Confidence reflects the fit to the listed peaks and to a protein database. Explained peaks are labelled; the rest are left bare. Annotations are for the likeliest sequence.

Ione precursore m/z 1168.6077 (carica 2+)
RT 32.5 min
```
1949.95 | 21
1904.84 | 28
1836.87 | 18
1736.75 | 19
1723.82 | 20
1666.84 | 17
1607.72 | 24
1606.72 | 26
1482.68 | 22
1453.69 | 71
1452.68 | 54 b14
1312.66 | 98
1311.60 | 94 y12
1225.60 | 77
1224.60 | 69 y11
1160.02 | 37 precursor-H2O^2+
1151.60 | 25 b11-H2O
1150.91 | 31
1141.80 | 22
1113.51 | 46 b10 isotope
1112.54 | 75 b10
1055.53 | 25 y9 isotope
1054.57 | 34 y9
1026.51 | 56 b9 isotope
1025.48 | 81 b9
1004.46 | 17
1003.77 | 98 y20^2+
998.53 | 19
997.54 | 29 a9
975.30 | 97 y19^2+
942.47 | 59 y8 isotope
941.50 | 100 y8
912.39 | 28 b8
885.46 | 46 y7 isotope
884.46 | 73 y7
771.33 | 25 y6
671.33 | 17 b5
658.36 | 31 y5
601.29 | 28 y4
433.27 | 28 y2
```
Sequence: [TMT6plex]-TGP[Oxidation]P[Oxidation]GPSGISGP[Oxidation]P[Oxidation]GP[Oxidation]P[Oxidation]GPAGK[TMT6plex]
Reliability: 60%
Alternative assignments: [TMT6plex]-TGPP[Oxidation]GP[Oxidation]SGISGP[Oxidation]P[Oxidation]GP[Oxidation]P[Oxidation]GPAGK[TMT6plex] (10%)
The peaks do not settle the modification site.
Measured neutral mass: 2335.201 Da

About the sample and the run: The sample was taken from Homo sapiens. The protease used was trypsin. Precursors were fragmented using CID; instrument: Orbitrap Fusion. The fragment scans are low resolution (about ±0.5 m/z).